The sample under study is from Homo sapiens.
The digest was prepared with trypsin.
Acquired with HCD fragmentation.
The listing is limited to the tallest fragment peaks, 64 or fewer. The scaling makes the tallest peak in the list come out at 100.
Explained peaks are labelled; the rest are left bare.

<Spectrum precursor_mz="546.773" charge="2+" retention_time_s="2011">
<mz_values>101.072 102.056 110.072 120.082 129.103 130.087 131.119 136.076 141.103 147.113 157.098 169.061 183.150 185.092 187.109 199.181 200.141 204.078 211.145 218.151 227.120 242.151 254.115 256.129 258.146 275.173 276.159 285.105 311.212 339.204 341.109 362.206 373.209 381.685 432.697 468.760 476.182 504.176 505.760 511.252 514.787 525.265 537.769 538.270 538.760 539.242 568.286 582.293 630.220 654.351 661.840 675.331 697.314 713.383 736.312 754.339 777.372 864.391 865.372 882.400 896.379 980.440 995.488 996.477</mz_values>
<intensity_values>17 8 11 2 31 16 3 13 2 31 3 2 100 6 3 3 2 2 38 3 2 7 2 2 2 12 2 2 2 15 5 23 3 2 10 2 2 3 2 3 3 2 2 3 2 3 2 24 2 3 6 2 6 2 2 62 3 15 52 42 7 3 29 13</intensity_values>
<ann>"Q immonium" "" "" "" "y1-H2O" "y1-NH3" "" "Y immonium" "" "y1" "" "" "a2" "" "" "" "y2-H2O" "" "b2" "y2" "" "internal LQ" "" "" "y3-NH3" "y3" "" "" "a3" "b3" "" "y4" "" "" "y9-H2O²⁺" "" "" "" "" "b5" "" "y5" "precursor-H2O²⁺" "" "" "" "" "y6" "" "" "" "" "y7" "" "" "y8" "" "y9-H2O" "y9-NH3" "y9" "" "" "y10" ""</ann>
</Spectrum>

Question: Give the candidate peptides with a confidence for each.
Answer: PLQGDGYSGAK
Conf.: very strong, 99%

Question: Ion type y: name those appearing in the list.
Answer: y1, y2, y3, y4, y5, y6, y7, y8, y9 and y10.

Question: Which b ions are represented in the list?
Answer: b2, b3 and b5.

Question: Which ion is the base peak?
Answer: mz=183.150; ion=a2; description=the first 2 residues (PL), charge 1+, minus CO